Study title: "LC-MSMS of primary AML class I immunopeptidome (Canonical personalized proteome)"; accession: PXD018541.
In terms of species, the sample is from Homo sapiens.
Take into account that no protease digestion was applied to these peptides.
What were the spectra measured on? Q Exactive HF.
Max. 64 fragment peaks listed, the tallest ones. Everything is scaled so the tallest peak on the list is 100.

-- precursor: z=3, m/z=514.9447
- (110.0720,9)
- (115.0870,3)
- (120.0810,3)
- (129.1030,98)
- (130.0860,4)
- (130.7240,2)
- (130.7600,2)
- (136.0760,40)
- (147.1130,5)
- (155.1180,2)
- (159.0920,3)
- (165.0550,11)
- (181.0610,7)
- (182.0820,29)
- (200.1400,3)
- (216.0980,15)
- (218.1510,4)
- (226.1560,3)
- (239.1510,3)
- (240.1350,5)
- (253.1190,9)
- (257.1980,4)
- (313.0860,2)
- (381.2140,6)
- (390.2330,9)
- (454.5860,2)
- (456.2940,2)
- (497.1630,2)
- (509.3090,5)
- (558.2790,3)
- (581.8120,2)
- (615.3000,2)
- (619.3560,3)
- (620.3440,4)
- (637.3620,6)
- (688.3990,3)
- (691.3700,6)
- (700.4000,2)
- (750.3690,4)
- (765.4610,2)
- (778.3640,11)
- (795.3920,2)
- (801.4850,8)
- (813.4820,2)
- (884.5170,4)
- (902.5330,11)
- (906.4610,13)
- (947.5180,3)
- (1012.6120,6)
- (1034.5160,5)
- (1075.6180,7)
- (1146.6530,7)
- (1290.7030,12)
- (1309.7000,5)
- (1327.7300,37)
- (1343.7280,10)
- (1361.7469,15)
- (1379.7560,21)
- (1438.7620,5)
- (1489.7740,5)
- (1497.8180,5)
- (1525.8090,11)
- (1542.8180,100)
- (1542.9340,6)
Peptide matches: {"SQWRGYKQKKAY": "99%"}
Intensity explained: 53% | Bond coverage: 9 of 11 | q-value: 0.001 | Protein: Ras GTPase-activating-like protein IQGAP1 (IQGAP1, P46940) | Residues: 784-795 | Neutral mass: 1541.812 Da | Order taken from the database: S1-Q2, W3-R4
Peak assignments: 182.0820: y1, 253.1190: y2, 381.2140: y3, 509.3090: y4, 637.3620: y5, 765.4610: y6, 1327.7300: y10, 216.0980: b2, 558.2790: b4, 615.3000: b5, 778.3640: b6, 906.4610: b7, 1034.5160: b8, 581.8120: b9^2, 1290.7030: b10, 1361.7469: b11, 620.3440: y5-NH3, 1438.7620: y11-NH3, 1343.7280: b11-H2O, 750.3690: a6, 1542.8180: parent, 456.2940: int. QKKA, 136.0760: immonium Y, 159.0920: immonium W